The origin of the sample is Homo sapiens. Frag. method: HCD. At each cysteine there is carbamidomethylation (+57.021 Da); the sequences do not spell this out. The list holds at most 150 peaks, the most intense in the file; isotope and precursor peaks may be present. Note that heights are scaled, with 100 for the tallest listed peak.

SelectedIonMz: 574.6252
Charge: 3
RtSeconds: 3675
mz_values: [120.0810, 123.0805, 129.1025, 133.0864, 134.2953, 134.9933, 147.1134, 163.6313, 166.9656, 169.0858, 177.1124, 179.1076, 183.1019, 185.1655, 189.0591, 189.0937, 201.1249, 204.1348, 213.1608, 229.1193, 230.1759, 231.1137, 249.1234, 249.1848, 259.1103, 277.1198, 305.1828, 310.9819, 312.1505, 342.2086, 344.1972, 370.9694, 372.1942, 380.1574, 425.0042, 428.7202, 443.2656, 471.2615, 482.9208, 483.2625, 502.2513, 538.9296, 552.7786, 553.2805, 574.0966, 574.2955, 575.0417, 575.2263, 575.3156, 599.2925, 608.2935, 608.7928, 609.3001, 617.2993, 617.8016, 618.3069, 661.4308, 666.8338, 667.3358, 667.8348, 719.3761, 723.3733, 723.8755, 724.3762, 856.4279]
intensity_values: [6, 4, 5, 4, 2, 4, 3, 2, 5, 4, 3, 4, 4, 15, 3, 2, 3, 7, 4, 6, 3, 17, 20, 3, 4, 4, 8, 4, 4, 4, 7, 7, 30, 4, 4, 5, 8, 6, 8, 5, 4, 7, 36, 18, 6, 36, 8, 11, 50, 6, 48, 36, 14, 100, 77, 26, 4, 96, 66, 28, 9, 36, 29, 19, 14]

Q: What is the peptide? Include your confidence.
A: EFLVETFHDWITGK
Confidence: firm

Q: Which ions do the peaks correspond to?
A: 147.11 = y(1), 204.13 = y(2), 305.18 = y(3), 719.38 = y(6), 856.43 = y(7), 428.72 = y(7) 2+, 552.78 = y(9) 2+, 617.30 = y(10) 2+, 666.83 = y(11) 2+, 723.37 = y(12) 2+, 277.12 = b(2), 502.25 = b(8) 2+, 129.10 = y(1)-H2O, 201.12 = y(4)-NH3 2+, 608.29 = y(10)-H2O 2+, 259.11 = b(2)-H2O, 372.19 = b(3)-H2O, 471.26 = b(4)-H2O, 249.12 = a(2), 185.17 = int. LV-CO, 213.16 = int. LV, 229.12 = int. VE, 120.08 = imm F, 553.28 = y(9) 2+ iso1, 608.79 = y(10)-H2O 2+ iso1, 609.30 = y(10)-H2O 2+ iso2, 617.80 = y(10) 2+ iso1, 618.31 = y(10) 2+ iso2, 667.34 = y(11) 2+ iso1, 667.83 = y(11) 2+ iso2, 723.88 = y(12) 2+ iso1, 724.38 = y(12) 2+ iso2

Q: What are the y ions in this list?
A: y1, y2, y3, y6, y7, y9, y10, y11 and y12.

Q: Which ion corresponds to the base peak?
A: That peak, m/z 617.2993, is y(10) 2+: the last 10 residues (ETFHDWITGK), charge 2+.

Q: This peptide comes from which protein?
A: Dihydropteridine reductase (QDPR, P09417), residues 206 to 219.